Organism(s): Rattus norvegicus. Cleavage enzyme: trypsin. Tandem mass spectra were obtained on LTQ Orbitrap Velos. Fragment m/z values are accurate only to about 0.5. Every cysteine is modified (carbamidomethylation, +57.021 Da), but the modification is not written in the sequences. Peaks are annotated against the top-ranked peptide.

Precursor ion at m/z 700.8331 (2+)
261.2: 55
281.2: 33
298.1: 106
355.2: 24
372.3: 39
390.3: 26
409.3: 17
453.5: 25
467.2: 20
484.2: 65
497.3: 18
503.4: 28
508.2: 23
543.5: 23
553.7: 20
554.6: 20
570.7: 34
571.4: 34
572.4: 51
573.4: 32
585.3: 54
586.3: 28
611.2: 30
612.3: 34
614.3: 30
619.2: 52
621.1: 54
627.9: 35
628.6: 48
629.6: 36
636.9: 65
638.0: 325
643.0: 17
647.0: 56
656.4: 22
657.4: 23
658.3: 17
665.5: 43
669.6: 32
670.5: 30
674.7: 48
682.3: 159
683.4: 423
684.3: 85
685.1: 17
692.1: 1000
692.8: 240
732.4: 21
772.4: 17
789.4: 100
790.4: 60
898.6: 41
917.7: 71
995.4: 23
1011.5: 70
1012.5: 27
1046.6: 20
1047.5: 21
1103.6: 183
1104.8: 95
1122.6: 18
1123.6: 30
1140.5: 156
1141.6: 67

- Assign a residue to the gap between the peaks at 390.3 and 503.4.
  Observed 113.1, residue mass 113.1, matched to leucine or isoleucine (L/I).

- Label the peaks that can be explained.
  y2 +NK 261.2
y3 +E 390.3
y4 +I 503.4
y6 +TQ 732.4
y7 +G 789.4
y10 +GEK 1103.6
b2 +CH 298.1
b3 +G 355.2
b4 +E 484.2
b5 +K 612.3
b9 1011.5
b10 +E 1140.5
y3-H2O 372.3
y5-NH3 614.3
y7-NH3 772.4
b10-H2O 1122.6
b10-NH3 1123.6
precursor-H2O++ 692.1
precursor-NH3++ 692.8
y7 isotope 790.4
b9 isotope 1012.5
y10 isotope 1104.8
b10 isotope 1141.6

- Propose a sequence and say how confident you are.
  * CHGEKGTQIENK (0.99)

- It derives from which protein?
  Lengsin (Lgsn, Q7TT51), residues 449 to 460.

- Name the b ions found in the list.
  b2, b3, b4, b5, b9 and b10.

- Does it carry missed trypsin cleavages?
  It contains 1, located after K5.

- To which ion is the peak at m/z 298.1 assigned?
  The peak at m/z 298.1 comes from b2, that is, the first 2 residues (CH), charge 1+.